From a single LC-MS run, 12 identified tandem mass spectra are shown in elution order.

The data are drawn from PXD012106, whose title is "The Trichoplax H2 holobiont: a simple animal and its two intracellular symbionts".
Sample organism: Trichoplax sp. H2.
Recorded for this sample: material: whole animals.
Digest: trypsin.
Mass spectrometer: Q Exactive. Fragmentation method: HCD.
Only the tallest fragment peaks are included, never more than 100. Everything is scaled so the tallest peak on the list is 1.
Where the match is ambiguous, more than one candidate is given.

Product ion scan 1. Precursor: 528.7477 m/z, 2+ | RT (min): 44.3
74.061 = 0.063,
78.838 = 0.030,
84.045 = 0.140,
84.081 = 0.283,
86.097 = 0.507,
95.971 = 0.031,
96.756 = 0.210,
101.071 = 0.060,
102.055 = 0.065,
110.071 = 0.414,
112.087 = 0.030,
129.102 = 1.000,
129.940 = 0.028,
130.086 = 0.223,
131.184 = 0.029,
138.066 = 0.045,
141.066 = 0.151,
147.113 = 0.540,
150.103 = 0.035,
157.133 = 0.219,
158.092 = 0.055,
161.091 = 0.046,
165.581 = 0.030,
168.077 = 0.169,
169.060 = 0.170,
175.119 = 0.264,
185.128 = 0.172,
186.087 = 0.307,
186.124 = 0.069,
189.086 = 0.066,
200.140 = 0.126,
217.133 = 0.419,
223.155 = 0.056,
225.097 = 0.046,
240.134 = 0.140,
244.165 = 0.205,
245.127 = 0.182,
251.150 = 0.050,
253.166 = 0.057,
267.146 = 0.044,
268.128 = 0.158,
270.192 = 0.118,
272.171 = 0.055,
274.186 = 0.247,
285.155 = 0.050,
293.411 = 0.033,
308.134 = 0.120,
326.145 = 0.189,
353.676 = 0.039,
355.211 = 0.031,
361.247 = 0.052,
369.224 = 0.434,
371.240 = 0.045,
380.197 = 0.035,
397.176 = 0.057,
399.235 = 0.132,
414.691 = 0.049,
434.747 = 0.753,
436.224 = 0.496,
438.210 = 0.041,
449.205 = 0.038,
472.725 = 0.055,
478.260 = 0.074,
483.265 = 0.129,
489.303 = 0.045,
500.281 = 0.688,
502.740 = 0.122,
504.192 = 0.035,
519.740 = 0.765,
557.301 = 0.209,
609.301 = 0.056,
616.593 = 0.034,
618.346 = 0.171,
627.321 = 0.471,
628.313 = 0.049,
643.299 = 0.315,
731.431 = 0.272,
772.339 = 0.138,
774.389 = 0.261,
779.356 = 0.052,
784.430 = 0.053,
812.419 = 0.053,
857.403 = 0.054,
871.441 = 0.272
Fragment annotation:
175.12 y1
272.17 y2
369.22 y3
483.27 y4
643.30 y5
772.34 y6
186.09 b2
285.16 b3
168.08 b2-H2O
169.06 b2-NH3
267.15 b3-H2O
268.13 b3-NH3
397.18 b4-NH3
101.07 a1
158.09 a2
519.74 parent-H2O++
84.05 Imm-E-H2O
102.06 Imm-E
112.09 Imm-R-NH3
Potential peptides:
1) QGVEC(cam)NPPR	very high
Mods: carbamidomethylation on C5
Elemental formula: C42H69N15O15S
Theoretical neutral mass: 1055.4818 Da
Precursor error: -0.9 ppm
Bonds covered: 7 of 8
Looks chimeric with: TSHIEQTIK/2 at m/z 528.79, with y1 147.11, b2 189.09, b3 326.15, y3 361.25, y4 489.30, y5 618.35, y6 731.43

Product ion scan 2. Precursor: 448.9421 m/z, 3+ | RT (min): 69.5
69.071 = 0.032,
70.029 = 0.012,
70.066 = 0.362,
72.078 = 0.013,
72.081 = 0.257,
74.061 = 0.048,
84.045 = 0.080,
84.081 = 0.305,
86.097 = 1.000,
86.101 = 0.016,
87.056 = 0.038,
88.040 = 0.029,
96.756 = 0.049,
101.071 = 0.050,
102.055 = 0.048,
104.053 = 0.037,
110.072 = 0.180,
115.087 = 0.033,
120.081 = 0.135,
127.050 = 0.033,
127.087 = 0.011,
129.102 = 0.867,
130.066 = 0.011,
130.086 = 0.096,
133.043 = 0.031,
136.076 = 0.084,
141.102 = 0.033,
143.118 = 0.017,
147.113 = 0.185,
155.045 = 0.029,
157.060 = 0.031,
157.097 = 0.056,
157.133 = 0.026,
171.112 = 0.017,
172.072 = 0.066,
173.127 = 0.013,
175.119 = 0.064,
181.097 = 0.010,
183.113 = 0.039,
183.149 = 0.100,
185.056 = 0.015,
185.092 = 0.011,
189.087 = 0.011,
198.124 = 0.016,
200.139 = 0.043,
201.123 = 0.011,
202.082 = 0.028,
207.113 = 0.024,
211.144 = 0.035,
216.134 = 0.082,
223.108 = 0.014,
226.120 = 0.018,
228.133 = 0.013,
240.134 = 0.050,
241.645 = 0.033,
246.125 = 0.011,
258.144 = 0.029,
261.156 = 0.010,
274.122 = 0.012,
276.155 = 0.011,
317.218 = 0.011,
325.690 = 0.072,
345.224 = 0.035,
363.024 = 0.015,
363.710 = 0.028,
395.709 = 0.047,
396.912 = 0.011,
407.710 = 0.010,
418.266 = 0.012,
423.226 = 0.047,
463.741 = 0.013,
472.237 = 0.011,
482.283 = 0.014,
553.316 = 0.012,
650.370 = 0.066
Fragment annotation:
175.12 y1
345.22 y3
482.28 y4
241.65 y4++
553.32 y5
650.37 y6
325.69 y6++
396.91 y11+++
157.10 b2
129.10 a2
143.12 GI-CO internal
171.11 GI internal
173.13 IS-CO internal
183.11 IS-H2O internal
183.15 PI-CO internal
198.12 SK-H2O internal
201.12 IS internal
211.14 PI internal
216.13 SK internal
70.07 Imm-P
72.08 Imm-V
84.08 Imm-K-NH3
86.10 Imm-L/I
110.07 Imm-H
Potential peptides:
1) GVISKPIPAHGIR	high
Mods: none
Elemental formula: C61H105N19O15
Theoretical neutral mass: 1343.8038 Da
Precursor error: +0.5 ppm
Bonds covered: 6 of 12

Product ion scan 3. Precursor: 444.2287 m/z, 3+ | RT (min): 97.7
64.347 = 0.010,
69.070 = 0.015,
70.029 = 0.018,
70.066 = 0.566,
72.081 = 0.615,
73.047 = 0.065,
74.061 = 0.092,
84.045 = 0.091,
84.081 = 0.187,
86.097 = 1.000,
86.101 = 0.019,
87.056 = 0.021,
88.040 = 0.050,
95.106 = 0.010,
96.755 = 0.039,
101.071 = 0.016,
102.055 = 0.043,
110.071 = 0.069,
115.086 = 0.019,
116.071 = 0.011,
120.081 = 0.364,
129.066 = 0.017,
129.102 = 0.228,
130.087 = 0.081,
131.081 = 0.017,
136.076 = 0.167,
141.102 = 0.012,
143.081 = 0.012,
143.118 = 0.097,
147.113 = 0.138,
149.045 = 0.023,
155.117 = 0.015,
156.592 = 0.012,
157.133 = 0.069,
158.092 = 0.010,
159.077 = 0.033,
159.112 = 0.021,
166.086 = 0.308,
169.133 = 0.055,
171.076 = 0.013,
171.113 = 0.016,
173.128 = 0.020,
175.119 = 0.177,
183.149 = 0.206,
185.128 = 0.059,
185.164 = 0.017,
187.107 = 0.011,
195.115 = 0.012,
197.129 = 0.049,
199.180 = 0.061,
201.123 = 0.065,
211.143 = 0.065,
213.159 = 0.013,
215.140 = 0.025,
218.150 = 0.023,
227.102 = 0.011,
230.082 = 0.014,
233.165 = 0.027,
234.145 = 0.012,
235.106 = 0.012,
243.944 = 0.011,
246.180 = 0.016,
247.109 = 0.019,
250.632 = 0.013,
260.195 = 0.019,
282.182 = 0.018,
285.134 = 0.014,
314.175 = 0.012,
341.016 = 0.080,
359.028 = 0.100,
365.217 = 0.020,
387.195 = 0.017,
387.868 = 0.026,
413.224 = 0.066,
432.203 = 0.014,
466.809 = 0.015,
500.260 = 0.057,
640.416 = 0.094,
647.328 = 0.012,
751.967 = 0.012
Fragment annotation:
175.12 y1
156.59 y2++
413.22 y3
500.26 y4
250.63 y4++
647.33 y5
432.20 y7++
197.13 b2
158.09 y1-NH3
169.13 a2
131.08 AS-CO internal
157.13 IA-CO internal
159.08 AS internal
183.15 PI-CO internal
185.13 IA internal
211.14 PI internal
235.11 FS internal
282.18 PIA internal
70.07 Imm-P
72.08 Imm-V
74.06 Imm-T
86.10 Imm-L/I
88.04 Imm-D
110.07 Imm-H
120.08 Imm-F
Potential peptides:
1) VPIASTDFSTHR	very high
Mods: none
Elemental formula: C58H91N17O19
Theoretical neutral mass: 1329.6677 Da
Precursor error: -2.6 ppm
Bonds covered: 7 of 11

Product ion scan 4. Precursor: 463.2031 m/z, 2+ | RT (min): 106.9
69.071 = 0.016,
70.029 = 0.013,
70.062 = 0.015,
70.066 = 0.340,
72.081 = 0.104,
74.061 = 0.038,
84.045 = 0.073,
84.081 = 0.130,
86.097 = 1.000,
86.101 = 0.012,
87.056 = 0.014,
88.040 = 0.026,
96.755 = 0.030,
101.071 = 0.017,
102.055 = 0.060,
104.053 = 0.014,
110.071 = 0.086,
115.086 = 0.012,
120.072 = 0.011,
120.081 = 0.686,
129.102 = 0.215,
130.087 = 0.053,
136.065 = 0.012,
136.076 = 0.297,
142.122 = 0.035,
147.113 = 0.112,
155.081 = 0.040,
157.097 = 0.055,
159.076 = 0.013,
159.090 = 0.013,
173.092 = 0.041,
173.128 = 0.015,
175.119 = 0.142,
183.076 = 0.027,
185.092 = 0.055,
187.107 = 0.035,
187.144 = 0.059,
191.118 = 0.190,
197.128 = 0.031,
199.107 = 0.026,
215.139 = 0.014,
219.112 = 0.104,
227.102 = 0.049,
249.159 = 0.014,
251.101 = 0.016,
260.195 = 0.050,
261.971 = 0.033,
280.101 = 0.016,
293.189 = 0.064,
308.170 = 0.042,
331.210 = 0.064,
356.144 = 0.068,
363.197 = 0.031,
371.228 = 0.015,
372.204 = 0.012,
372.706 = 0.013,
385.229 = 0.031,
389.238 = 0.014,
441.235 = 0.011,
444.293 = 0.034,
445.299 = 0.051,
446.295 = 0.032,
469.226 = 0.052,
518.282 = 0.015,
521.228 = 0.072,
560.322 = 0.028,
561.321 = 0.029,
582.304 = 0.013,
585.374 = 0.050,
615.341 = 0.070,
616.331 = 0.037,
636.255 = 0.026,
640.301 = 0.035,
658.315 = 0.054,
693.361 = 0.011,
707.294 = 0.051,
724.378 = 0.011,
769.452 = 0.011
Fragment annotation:
175.12 y1
521.23 y3
636.26 y4
707.29 y5
219.11 b2
191.12 a2
88.04 Imm-D
120.08 Imm-F
159.09 Imm-W
Potential peptides:
1) FAADWC(cam)R	high
Mods: carbamidomethylation on C6
Elemental formula: C41H56N12O11S
Theoretical neutral mass: 924.3912 Da
Precursor error: +0.5 ppm
Bonds covered: 4 of 6

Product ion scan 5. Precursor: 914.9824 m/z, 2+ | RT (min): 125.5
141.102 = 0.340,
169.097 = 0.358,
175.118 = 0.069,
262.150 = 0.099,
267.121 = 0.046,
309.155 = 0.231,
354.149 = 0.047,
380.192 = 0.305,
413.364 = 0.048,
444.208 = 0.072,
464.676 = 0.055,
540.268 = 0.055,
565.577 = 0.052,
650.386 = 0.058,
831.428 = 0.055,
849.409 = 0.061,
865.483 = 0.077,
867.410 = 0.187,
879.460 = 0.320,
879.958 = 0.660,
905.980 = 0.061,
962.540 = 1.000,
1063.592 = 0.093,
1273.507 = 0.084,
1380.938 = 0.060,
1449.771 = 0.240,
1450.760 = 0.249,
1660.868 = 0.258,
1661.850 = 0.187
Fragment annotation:
175.12 y1
865.48 y8
962.54 y9
1063.59 y10
1449.77 y14
1660.87 y16
879.46 y17++
169.10 b2
380.19 b4
867.41 b9
849.41 b9-H2O
141.10 a2
905.98 parent-H2O++
309.16 PPN internal
879.96 y17++ M+1
Potential peptides:
1) APPNPSTTTPPPPASQIR	high
Mods: none
Elemental formula: C80H129N23O26
Theoretical neutral mass: 1827.9479 Da
Precursor error: +1.3 ppm
Bonds covered: 7 of 17

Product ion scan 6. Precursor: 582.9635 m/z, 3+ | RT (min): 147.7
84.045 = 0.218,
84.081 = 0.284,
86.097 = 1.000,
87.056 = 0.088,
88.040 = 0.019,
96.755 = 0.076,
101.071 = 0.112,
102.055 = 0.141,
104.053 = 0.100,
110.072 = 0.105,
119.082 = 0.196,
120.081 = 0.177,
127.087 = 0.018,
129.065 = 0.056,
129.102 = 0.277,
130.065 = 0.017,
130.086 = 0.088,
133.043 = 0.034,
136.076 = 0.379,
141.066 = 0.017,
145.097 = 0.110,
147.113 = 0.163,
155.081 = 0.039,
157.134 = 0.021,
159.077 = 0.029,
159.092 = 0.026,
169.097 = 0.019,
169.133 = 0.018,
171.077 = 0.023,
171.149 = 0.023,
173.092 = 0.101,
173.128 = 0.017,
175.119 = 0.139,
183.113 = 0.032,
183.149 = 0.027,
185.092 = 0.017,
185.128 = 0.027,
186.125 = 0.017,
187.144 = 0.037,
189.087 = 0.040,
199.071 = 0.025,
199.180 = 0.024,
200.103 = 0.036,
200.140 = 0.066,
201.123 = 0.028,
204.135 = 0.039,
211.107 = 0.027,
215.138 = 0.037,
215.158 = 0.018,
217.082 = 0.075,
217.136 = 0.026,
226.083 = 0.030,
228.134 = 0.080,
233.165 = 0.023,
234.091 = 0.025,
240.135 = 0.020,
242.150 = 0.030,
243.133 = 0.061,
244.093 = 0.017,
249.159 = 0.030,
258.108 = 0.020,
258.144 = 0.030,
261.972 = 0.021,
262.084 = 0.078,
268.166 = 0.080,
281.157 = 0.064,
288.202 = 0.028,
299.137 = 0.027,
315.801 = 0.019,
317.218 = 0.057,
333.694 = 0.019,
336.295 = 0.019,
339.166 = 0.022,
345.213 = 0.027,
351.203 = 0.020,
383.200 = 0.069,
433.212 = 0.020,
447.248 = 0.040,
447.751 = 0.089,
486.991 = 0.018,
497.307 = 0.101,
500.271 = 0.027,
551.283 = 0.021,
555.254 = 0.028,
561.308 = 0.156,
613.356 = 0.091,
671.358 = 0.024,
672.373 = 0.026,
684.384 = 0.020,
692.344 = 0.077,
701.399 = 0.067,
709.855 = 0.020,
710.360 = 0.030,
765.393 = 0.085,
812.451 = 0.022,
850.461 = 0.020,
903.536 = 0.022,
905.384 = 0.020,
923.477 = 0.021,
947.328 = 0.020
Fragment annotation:
147.11 y1
561.31 y5
281.16 y5++
692.34 y6
258.14 b2
500.27 b4
613.36 b5
812.45 b7
129.10 y1-H2O
130.09 y1-NH3
497.31 y5-CH4SO
249.16 y5-CH4SO++
240.14 b2-H2O
333.69 b6-H2O++
268.17 PGL internal
84.05 Imm-E-H2O
84.08 Imm-K-NH3
86.10 Imm-L/I
87.06 Imm-N
101.07 Imm-Q
102.06 Imm-E
104.05 Imm-M
Potential peptides:
1) KEIEIAQNEMPGLM(ox)K	very high
Mods: oxidation on M14
Elemental formula: C74H127N19O25S2
Theoretical neutral mass: 1745.8692 Da
Precursor error: -0.3 ppm
Bonds covered: 7 of 14

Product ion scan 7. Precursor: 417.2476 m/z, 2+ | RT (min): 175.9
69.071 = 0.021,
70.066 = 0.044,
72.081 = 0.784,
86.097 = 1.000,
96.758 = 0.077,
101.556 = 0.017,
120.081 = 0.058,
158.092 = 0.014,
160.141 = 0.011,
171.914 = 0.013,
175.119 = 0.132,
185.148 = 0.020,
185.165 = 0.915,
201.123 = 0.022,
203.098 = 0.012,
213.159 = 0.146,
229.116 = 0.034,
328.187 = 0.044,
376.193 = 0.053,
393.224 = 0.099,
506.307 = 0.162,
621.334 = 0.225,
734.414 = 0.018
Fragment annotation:
175.12 y1
393.22 y3
506.31 y4
621.33 y5
734.41 y6
213.16 b2
328.19 b3
158.09 y1-NH3
376.19 y3-NH3
185.17 a2
201.12 ID-CO internal
229.12 ID internal
72.08 Imm-V
86.10 Imm-L/I
120.08 Imm-F
Potential peptides:
1) VIDIFAR	very high
Mods: none
Elemental formula: C39H64N10O10
Theoretical neutral mass: 832.4807 Da
Precursor error: -0.0 ppm
Bonds covered: 5 of 6

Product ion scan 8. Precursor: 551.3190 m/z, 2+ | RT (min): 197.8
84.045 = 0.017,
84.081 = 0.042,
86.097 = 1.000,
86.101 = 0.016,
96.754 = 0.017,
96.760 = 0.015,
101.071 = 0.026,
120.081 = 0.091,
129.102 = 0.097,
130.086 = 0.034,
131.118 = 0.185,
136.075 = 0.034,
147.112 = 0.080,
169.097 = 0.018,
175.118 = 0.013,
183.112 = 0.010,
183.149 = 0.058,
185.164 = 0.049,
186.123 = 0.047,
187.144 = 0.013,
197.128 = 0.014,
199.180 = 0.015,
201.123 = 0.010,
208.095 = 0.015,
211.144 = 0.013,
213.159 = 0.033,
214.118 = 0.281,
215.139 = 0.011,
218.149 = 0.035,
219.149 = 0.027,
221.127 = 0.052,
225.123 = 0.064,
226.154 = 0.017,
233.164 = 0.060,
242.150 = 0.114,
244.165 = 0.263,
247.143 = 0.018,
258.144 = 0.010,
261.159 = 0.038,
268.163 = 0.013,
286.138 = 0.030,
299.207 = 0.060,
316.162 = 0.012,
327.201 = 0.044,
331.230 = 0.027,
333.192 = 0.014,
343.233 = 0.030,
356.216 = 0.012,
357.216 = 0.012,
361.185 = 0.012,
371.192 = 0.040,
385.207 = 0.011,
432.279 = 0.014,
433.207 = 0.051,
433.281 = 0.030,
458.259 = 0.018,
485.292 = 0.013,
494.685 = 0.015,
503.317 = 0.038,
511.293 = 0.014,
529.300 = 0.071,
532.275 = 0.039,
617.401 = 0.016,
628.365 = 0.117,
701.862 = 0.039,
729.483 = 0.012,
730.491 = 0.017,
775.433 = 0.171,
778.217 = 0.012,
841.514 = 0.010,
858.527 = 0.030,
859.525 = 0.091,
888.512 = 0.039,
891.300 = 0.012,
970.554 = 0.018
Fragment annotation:
147.11 y1
244.17 y2
343.23 y3
458.26 y4
529.30 y5
628.37 y6
775.43 y7
888.51 y8
214.12 b3
327.20 b4
129.10 y1-H2O
130.09 y1-NH3
226.15 y2-H2O
970.55 y9-NH3
485.29 y9-H2O++
186.12 a3
299.21 a4
185.16 VI-CO internal
197.13 VP internal
213.16 VI internal
219.15 FV-CO internal
233.16 IF-CO internal
247.14 FV internal
261.16 IF internal
286.14 VAD internal
385.21 VADV internal
433.21 FVAD internal
84.08 Imm-K-NH3
86.10 Imm-L/I
120.08 Imm-F
Potential peptides:
1) GGVIFVADVPK	very high
Mods: none
Elemental formula: C52H84N12O14
Theoretical neutral mass: 1100.6230 Da
Precursor error: +0.4 ppm
Bonds covered: 8 of 10
Looks chimeric with: LQELLATIAK/2 at m/z 550.34, with y2 218.15, b2 242.15, y3 331.23, b3 371.19, y4 432.28, y5 503.32, y7 729.48, y8 858.53

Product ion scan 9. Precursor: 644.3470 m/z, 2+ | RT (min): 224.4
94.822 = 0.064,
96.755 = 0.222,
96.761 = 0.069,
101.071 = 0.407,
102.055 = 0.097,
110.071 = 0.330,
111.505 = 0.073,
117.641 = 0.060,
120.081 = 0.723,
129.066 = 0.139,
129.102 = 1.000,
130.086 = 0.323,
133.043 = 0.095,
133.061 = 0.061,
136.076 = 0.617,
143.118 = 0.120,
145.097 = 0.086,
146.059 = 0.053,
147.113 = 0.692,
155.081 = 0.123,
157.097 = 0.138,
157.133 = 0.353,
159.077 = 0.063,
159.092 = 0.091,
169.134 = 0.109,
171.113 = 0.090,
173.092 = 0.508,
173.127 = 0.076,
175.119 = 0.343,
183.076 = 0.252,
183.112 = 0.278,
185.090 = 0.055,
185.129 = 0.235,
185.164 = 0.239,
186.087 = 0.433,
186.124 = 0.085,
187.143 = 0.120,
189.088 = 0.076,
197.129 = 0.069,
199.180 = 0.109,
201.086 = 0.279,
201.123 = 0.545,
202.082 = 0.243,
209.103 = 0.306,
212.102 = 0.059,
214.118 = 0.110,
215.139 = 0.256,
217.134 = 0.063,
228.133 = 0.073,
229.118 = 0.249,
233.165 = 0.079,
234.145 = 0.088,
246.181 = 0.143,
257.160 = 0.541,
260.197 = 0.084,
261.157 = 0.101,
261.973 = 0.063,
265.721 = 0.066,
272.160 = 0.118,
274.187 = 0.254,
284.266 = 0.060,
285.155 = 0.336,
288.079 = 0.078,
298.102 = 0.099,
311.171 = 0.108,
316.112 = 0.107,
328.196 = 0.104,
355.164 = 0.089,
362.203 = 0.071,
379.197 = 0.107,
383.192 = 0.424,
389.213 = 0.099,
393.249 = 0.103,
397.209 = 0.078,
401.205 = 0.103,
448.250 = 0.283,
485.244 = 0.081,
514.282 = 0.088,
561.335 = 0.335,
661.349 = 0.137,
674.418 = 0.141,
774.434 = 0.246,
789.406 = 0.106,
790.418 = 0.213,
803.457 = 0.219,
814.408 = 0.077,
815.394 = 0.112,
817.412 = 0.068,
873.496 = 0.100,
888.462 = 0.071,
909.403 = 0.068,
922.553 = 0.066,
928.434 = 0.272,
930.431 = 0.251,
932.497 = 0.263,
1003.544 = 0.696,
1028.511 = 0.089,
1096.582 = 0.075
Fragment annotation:
175.12 y1
274.19 y2
448.25 y4
561.34 y5
674.42 y6
803.46 y7
932.50 y8
1003.54 y9
129.07 b2
186.09 b3
285.16 b4
257.16 y2-NH3
101.07 a2
214.12 GGV internal
228.13 GVA internal
102.06 Imm-E
Potential peptides:
1) AGGVAEEILSSVR	very high
Mods: none
Elemental formula: C54H94N16O20
Theoretical neutral mass: 1286.6830 Da
Precursor error: -2.8 ppm
Bonds covered: 10 of 12

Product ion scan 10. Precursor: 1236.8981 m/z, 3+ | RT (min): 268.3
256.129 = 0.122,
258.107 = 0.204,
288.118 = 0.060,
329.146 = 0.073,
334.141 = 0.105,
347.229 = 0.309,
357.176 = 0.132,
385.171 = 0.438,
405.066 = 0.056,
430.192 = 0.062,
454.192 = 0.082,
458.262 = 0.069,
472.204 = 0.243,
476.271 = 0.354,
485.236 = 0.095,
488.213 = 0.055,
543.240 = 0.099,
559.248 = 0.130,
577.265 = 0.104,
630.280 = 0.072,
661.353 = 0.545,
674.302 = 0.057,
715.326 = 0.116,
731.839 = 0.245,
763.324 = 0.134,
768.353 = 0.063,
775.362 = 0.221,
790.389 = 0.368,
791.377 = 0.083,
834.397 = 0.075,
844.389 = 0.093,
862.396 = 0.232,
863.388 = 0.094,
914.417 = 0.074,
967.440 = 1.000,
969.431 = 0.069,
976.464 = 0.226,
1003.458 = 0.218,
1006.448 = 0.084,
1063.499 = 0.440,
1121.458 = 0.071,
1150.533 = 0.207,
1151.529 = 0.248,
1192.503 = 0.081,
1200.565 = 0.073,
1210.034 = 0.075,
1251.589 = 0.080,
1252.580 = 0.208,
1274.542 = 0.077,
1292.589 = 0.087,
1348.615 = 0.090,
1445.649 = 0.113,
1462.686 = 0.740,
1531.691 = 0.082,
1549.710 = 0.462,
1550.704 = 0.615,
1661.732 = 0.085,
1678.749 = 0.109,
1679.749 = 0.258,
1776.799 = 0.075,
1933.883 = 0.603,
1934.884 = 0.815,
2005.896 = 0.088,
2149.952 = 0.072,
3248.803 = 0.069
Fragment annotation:
347.23 y3
476.27 y4
661.35 y6
790.39 y7
976.46 y8
1063.50 y9
1150.53 y10
1251.59 y11
1462.69 y13
731.84 y13++
1549.71 y14
775.36 y14++
1678.75 y15
1933.88 y18
967.44 y18++
577.27 b6
763.32 b8
862.40 b9
1006.45 b11
1121.46 b12
1192.50 b13
1348.62 b15
458.26 y4-H2O
674.30 y12-H2O++
1445.65 y13-NH3
1531.69 y14-H2O
1661.73 y15-NH3
1200.57 y23-H2O++
488.21 b5-H2O
559.25 b6-H2O
630.28 b7-H2O
844.39 b9-H2O
834.40 a9
256.13 APS internal
258.11 EQ internal
288.12 SAE internal
329.15 EQA internal
334.14 AFD internal
357.18 VEQ internal
385.17 PSAE internal
472.20 PSAES internal
1151.53 y10 M+1
1550.70 y14 M+1
1934.88 y18 M+1
Potential peptides:
1) ATAFDAADVGSDAVGVEQAPSAESPNTSSWEGQELSK	very high
Mods: none
Elemental formula: C156H238N42O63
Theoretical neutral mass: 3707.6711 Da
Precursor error: +0.4 ppm
Bonds covered: 19 of 36

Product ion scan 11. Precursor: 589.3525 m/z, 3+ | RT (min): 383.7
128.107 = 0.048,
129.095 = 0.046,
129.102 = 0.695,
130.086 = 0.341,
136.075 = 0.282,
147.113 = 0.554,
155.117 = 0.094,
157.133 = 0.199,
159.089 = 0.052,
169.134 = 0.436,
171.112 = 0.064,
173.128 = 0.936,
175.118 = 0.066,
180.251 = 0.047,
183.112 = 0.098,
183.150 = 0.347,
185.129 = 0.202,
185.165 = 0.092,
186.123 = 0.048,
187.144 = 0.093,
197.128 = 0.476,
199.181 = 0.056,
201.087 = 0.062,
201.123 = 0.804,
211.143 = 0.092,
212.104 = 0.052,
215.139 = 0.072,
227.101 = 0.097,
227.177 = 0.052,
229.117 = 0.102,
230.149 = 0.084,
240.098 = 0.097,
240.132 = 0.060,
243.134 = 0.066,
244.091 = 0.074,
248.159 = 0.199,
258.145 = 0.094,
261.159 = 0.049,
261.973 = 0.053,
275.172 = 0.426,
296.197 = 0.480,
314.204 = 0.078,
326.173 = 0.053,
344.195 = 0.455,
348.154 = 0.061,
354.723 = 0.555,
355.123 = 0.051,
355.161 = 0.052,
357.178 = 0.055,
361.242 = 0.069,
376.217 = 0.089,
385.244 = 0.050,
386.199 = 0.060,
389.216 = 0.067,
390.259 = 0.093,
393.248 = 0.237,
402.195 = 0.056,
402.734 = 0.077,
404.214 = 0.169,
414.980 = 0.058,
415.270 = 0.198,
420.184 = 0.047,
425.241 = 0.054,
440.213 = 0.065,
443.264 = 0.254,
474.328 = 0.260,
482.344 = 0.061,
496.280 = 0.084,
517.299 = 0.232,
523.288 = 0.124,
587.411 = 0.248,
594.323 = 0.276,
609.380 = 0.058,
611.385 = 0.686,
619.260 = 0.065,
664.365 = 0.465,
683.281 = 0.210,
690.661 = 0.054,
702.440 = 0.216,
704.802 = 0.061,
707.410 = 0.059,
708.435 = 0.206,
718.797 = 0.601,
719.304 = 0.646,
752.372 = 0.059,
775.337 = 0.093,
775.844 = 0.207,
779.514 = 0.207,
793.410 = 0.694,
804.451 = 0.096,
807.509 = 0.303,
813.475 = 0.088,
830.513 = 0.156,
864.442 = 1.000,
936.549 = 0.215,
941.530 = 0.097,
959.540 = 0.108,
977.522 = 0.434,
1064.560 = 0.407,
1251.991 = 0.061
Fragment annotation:
147.11 y1
248.16 y2
361.24 y3
474.33 y4
587.41 y5
702.44 y6
959.54 y8
482.34 b4
611.39 b5
708.44 b6
354.72 b6++
807.51 b7
936.55 b8
129.10 y1-H2O
130.09 y1-NH3
230.15 y2-H2O
813.48 y7-NH3
941.53 y8-H2O
185.17 a2
779.51 a7
326.17 EPV internal
357.18 VEQ internal
Potential peptides:
1) VLRIEPVEQDILLTK	very high
Mods: none
Elemental formula: C80H140N20O24
Theoretical neutral mass: 1765.0349 Da
Precursor error: +0.4 ppm
Bonds covered: 11 of 14
Looks chimeric with: LSLAEFIEGAK/2 at m/z 589.33, with b2 201.12, y3 275.17, b4 385.24, y4 404.21, y5 517.30, y6 664.37, y7 793.41, y8 864.44, y9 977.52, y10 1064.56

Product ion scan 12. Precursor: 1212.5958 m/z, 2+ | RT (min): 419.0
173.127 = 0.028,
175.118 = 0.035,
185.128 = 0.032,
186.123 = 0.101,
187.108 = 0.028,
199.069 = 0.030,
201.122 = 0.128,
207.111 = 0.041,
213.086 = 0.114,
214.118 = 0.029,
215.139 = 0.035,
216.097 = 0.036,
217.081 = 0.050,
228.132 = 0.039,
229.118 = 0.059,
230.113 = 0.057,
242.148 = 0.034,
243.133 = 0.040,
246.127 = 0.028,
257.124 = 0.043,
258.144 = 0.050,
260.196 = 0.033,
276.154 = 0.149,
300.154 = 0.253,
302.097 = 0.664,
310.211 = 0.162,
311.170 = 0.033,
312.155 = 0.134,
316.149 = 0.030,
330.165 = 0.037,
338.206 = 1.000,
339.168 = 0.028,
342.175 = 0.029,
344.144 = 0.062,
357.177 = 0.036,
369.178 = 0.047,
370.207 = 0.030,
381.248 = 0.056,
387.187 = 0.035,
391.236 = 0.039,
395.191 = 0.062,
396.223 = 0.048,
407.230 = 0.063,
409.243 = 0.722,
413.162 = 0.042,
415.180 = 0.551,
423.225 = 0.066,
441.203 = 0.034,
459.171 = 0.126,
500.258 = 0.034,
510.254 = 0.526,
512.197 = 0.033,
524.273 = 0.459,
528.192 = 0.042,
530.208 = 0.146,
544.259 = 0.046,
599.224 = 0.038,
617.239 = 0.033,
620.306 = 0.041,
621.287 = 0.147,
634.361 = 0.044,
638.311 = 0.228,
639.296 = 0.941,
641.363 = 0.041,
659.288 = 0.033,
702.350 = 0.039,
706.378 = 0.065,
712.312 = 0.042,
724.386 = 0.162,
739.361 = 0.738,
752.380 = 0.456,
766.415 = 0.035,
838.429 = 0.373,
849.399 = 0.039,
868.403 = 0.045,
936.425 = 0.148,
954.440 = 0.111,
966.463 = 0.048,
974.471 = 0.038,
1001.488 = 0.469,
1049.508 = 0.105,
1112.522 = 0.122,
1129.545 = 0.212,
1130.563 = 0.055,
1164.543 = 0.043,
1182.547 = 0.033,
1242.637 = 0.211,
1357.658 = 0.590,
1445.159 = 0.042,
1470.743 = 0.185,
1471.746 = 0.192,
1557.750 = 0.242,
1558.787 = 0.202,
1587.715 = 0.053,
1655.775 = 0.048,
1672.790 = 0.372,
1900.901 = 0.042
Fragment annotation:
276.15 y2
423.23 y3
510.25 y4
638.31 y5
739.36 y6
838.43 y7
1001.49 y8
1129.55 y9
1242.64 y10
1357.66 y11
1470.74 y12
1672.79 y14
1900.90 y16
338.21 b3
409.24 b4
524.27 b5
639.30 b6
752.38 b7
954.44 b9
1182.55 b11
258.14 y2-H2O
620.31 y5-H2O
1112.52 y9-NH3
1655.78 y14-NH3
207.11 b2-H2O
391.24 b4-H2O
621.29 b6-H2O
849.40 b8-H2O
936.43 b9-H2O
1049.51 b10-H2O
1164.54 b11-H2O
310.21 a3
381.25 a4
724.39 a7
173.13 SL-CO internal
185.13 LA internal
201.12 SL internal
216.10 QS internal
229.12 DI internal
230.11 TQ internal
242.15 LQ internal
300.15 LAD internal
302.10 ADD internal
316.15 IDS internal
344.14 DDI internal
357.18 DLQ internal
415.18 LADD internal
459.17 DDID internal
1471.75 y12 M+1
Potential peptides:
1) (pyro)-QLLADDIDSLDLQYVTQSFEK	very high
Mods: cyclisation to pyroglutamate on the N-terminus
Elemental formula: C108H166N24O39
Theoretical neutral mass: 2423.1744 Da
Precursor error: +1.1 ppm
Bonds covered: 16 of 20